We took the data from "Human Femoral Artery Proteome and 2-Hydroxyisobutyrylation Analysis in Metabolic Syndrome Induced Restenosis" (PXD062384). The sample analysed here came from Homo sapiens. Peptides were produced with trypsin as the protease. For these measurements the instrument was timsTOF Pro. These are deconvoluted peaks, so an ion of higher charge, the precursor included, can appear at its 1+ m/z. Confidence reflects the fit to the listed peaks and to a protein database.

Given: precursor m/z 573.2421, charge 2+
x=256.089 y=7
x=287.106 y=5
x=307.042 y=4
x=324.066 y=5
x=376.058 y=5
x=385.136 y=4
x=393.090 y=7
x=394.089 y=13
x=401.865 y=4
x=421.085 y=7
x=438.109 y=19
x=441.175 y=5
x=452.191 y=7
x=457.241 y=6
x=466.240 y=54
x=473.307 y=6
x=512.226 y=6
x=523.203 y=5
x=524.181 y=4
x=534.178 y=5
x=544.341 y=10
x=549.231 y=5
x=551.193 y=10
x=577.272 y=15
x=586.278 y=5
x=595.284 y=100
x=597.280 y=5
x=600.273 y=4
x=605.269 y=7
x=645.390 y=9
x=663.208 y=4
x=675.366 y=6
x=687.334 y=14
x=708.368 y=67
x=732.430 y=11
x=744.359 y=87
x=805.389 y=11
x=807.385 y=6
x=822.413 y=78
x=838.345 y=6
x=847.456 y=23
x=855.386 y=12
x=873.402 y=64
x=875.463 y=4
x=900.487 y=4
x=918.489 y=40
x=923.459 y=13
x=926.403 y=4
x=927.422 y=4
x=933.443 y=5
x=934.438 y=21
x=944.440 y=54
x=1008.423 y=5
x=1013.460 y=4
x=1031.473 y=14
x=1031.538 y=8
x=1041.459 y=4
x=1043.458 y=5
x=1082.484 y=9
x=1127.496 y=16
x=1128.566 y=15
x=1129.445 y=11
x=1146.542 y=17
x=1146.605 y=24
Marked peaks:
| m/z | ion |
|---|---|
| 324.07 | b2 |
| 421.09 | b3-NH3 |
| 438.11 | b3 |
| 466.24 | y4 |
| 523.20 | a4 |
| 551.19 | b4 |
| 577.27 | y5-H2O |
| 595.28 | y5 |
| 663.21 | b5-NH3 |
| 708.37 | y6 |
| 805.39 | y7-NH3 |
| 822.41 | y7 |
| 923.46 | y8 |
Sequence: C[Cysteinyl]TNLEGSFR
Confidence: strong
Next best: none
PTMs: cysteinylation on C1
Chemical formula: C45H72N14O17S2
Monoisotopic mass: 1144.4641 Da
Explained intensity: 38%
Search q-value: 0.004
From protein: Latent-transforming growth factor beta-binding protein 2 (LTBP2, Q14767)
Residues: 1025-1033
Residues whose order the peaks leave open: G6-R9